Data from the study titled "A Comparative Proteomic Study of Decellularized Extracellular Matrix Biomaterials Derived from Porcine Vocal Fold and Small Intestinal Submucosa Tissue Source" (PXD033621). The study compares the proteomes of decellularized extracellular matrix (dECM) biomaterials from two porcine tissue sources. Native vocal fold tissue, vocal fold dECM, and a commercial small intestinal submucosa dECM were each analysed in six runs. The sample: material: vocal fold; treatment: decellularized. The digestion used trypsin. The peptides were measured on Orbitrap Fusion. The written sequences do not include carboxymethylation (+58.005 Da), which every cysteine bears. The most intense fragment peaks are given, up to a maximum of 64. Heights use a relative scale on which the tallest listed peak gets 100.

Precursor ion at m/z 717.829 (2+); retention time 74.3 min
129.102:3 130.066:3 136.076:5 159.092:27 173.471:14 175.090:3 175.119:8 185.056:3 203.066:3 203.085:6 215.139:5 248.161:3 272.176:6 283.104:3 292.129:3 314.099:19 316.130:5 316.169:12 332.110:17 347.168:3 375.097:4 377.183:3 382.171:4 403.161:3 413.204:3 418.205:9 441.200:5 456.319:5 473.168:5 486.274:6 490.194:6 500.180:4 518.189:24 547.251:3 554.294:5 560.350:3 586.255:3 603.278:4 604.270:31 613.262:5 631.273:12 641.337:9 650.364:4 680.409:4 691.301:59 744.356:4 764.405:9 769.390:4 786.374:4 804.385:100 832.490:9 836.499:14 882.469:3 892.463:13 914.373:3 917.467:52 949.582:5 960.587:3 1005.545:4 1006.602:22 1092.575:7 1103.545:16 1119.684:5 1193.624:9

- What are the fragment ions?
  y1 = 175.12, y3 = 347.17, y4 = 418.21, y5 = 547.25, y6 = 604.27, y7 = 691.30, y8 = 804.39, y9 = 917.47, y10 = 1103.55, b2 = 203.07, b3 = 332.11, b4 = 518.19, b5 = 631.27, b6 = 744.36, y6-18 = 586.26, y8-18 = 786.37, b2-18 = 185.06, b3-18 = 314.10, b4-18 = 500.18, b5-18 = 613.26, a4 = 490.19, a5 = 603.28, internal EW = 316.13, internal SEW = 403.16, imm W = 159.09

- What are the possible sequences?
  DSEWILSGEAGDR (very strong, 99%)

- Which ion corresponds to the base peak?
  Identity of m/z 804.385: y8 - the last 8 residues (LSGEAGDR), charge 1+.